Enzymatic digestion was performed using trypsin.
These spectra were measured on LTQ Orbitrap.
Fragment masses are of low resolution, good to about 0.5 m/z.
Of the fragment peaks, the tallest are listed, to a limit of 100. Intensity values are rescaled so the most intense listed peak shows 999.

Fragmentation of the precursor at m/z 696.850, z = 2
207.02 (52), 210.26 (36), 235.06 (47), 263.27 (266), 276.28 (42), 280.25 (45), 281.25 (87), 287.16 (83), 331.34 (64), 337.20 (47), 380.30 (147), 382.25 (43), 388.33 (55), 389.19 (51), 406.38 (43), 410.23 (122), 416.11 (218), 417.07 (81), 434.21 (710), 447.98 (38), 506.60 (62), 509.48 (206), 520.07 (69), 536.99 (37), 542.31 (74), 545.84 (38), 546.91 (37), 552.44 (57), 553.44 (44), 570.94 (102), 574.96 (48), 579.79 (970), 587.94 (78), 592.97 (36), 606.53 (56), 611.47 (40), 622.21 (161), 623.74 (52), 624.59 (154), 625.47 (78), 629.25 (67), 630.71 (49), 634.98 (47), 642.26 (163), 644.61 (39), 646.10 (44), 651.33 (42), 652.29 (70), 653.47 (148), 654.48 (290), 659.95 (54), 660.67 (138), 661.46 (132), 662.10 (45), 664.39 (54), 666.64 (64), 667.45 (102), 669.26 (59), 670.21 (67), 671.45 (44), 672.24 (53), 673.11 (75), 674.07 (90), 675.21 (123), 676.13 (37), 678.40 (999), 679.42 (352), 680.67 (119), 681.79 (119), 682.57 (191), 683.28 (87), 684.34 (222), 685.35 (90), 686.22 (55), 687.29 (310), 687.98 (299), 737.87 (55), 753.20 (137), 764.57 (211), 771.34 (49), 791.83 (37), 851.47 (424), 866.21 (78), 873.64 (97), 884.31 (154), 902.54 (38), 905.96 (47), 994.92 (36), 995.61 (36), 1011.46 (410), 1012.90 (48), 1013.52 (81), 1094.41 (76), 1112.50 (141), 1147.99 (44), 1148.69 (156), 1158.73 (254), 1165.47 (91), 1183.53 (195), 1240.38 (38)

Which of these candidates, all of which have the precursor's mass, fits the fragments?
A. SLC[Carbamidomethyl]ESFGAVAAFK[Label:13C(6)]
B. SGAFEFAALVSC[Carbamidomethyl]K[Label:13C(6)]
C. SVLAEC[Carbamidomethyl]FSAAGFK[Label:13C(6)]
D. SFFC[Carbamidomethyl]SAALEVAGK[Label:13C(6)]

Best fit: D
Ion types: b and y; matched: 3 for A, 4 for B, 4 for C and 22 for D.

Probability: 0.99
Explained peaks: 579.79 y11++, 851.47 y9+, 1011.46 y10+, 687.98 precursor-H2O++, 1158.73 y11+, 764.57 y8+, 509.48 y5+, 1183.53 b11+, 622.21 y6+, 884.31 b8+, 653.47 y12++, 380.30 y4+, 1112.50 b10+, 753.20 b7-H2O+, 570.94 y11-H2O++, 1165.47 b11-H2O+, 281.25 y3+, 1013.52 b9+, 1094.41 b10-H2O+, 542.31 b4+, 629.25 b5+, 207.02 a2+, 771.34 b7+, 235.06 b2+, 382.25 b3+, 210.26 y2+